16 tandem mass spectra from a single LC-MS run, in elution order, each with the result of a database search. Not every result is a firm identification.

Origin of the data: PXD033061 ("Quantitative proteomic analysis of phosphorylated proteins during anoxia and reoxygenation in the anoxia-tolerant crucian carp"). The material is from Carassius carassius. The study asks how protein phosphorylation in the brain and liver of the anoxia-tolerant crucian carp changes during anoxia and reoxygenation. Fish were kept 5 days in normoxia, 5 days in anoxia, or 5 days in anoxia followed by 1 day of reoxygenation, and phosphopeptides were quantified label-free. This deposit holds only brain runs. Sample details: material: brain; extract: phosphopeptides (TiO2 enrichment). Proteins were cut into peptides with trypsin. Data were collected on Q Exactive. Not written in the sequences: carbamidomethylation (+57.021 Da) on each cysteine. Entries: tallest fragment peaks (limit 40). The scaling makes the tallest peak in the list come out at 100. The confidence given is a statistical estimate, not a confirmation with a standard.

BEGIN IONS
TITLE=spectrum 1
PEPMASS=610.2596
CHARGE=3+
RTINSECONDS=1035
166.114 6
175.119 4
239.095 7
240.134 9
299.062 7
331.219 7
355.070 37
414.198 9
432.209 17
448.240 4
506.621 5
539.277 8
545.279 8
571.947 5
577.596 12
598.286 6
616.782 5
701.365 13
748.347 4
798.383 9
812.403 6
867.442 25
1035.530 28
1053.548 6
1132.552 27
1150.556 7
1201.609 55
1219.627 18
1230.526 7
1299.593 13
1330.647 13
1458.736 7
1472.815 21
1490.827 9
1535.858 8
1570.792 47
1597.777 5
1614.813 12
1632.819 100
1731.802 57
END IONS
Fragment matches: 175.119: y1 +R; 331.219: y2 +R; 166.114: y2++; 701.365: y6; 432.209: b4; 867.442: y8-H3PO4; 1035.530: y10-H3PO4; 1299.593: y12-H3PO4; 414.198: b4-H2O; 598.286: b6-H3PO4; 577.596: prec-H3PO4+++
Leading candidate: SSKEPS(ph)PAPS(ph)PSADRR
Estimated confidence: 80%
Not ruled out: something else, 20%

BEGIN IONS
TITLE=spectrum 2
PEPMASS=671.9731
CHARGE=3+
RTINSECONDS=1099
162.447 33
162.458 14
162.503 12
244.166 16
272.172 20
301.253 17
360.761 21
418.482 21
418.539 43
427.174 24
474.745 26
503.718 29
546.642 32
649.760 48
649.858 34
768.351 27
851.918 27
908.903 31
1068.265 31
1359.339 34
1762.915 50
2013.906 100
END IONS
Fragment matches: nothing assigned
Leading candidate: no confident match

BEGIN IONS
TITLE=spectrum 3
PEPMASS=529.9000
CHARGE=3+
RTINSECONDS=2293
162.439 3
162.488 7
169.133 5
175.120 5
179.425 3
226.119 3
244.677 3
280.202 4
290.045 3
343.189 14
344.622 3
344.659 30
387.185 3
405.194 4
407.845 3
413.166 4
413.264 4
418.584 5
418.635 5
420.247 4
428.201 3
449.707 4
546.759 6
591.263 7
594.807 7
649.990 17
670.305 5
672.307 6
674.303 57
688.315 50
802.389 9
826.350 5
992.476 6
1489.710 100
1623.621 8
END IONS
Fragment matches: 405.194: y3 +EEK; 591.263: y5 +GE; 688.315: y6 +P; 344.659: y6++; 343.189: b2 +RW; 387.185: y3-H2O; 670.305: y6-H2O; 674.303: b5-H3PO4; 672.307: b11-H3PO4++; 413.166: internal-PGEE
Leading candidate: RWS(ph)FDKPGEEEK
Estimated confidence: 95%
Calculated mass: 1586.6766 Da
Intensity explained: 45%
Order taken from the database: R1-W2, S3-K6, G8-E9, E10-K12

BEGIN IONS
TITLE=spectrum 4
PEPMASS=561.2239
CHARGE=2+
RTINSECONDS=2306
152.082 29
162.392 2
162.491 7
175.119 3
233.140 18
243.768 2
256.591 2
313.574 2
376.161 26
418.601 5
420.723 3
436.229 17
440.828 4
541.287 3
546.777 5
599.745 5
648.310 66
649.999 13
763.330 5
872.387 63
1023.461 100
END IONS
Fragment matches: nothing assigned
Leading candidate: no peptide assigned

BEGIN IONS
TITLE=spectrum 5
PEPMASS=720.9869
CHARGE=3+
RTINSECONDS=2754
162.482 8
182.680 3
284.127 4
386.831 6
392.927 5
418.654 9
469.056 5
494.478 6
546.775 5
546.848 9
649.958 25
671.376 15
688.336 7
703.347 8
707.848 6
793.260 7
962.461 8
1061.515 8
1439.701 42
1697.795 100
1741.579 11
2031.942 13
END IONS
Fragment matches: nothing assigned
Leading candidate: none found

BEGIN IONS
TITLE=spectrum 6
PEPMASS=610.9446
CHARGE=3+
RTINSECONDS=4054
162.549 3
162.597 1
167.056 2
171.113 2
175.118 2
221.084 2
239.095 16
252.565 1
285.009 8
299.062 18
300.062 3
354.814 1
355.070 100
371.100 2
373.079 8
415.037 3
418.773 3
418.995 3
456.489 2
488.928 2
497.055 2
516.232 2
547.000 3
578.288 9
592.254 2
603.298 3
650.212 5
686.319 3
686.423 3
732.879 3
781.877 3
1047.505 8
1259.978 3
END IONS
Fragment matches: nothing assigned
Leading candidate: no peptide assigned

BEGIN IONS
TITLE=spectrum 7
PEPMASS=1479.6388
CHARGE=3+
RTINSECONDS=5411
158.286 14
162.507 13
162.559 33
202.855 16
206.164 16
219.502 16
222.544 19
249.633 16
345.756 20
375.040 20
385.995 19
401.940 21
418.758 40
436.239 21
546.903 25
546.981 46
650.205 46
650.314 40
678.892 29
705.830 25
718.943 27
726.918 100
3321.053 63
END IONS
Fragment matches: nothing assigned
Leading candidate: unidentified

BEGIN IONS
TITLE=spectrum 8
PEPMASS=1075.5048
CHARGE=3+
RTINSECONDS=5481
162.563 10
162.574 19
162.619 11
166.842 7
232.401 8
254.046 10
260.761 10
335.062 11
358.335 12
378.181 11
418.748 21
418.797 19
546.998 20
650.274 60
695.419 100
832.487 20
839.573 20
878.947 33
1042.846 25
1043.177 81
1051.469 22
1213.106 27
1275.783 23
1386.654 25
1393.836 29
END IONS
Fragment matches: nothing assigned
Leading candidate: no peptide assigned

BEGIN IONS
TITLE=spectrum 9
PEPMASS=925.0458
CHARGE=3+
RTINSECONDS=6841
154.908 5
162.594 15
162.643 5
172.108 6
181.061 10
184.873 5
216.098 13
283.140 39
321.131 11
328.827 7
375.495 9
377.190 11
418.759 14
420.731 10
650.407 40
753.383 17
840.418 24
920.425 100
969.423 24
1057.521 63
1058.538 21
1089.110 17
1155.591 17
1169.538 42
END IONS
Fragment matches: 753.383: y6; 377.190: y6++; 840.418: y7 +S; 1169.538: y10 +PTM; 969.423: y16++; 216.098: b2 +SQ; 920.425: y16-H3PO4++
Leading candidate: SQDGSETMPFIDES(ph)PTMSPHLCAR
Estimated confidence: 60%
Not ruled out: something else, 40%

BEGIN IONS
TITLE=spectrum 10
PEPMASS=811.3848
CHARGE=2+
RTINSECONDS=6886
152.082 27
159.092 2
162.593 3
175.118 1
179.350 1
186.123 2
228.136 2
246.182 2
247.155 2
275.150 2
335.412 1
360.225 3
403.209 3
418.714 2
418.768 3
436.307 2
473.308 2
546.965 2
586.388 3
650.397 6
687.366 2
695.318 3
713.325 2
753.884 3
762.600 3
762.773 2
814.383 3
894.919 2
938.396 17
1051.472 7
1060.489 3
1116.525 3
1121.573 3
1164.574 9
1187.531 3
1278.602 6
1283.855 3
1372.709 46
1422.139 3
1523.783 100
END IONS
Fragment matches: nothing assigned
Leading candidate: not identified

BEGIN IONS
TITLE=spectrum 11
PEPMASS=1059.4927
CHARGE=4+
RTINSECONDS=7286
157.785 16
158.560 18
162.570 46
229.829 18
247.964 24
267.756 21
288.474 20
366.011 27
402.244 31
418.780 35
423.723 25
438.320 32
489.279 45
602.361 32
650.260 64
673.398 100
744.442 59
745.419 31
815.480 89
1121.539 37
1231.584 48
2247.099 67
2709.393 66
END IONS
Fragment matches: nothing assigned
Leading candidate: unassigned

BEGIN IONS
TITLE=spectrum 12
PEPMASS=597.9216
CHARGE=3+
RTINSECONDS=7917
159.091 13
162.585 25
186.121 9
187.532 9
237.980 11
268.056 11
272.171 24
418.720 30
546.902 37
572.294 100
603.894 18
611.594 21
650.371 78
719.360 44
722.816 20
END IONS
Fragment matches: 272.171: y2 +PR; 572.294: y4 +WN; 719.360: y5 +F; 159.091: imm(W)
Leading candidate: ES(ph)GEWKEFFWNPR
Estimated confidence: 85%
Not ruled out: something else, 15%
Calculated mass: 1790.7454 Da
Intensity explained: 40%
Order taken from the database: E1-F8, W10-N11, P12-R13

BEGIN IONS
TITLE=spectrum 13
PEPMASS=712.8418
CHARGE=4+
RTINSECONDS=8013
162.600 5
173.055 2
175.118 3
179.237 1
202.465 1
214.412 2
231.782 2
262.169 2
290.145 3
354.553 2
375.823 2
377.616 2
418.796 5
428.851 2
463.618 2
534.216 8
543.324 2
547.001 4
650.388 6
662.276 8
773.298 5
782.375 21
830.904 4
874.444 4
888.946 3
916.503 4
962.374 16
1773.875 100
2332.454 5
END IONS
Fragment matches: nothing assigned
Leading candidate: no peptide assigned

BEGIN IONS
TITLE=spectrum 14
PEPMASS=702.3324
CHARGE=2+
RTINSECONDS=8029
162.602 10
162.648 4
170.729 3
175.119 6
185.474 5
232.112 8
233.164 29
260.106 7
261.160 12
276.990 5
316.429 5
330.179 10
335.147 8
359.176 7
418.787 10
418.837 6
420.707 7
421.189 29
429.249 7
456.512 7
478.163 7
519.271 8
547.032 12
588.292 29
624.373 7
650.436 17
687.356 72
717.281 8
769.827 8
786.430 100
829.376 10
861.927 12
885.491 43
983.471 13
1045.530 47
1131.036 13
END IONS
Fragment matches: 175.119: y1 +R; 335.147: y2 +C; 519.271: y4 +AL; 983.471: y8; 261.160: b2 +FL; 421.189: b3 +C; 588.292: y5-H3PO4; 687.356: y6-H3PO4; 786.430: y7-H3PO4; 885.491: y8-H3PO4; 1045.530: y9-H3PO4; 233.164: a2; 232.112: internal-CV-CO; 260.106: internal-CV; 359.176: internal-CVV
Leading candidate: FLCVVVS(ph)ALCR
Estimated confidence: 99%
Calculated mass: 1402.6502 Da
Intensity explained: 71%
Order taken from the database: F1-L2, V4-S7, A8-L9

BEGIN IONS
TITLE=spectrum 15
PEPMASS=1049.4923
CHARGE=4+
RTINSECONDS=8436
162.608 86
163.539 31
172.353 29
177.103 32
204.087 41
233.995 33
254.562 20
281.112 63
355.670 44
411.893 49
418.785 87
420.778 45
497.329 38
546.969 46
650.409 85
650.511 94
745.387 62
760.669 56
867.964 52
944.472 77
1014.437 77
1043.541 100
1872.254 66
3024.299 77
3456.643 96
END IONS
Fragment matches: nothing assigned
Leading candidate: no reliable match

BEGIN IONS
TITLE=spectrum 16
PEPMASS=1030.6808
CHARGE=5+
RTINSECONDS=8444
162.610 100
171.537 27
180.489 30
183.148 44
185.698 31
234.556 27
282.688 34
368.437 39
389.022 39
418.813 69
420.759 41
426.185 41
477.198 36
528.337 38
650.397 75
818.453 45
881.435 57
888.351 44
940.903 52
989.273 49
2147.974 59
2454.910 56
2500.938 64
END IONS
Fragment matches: nothing assigned
Leading candidate: unassigned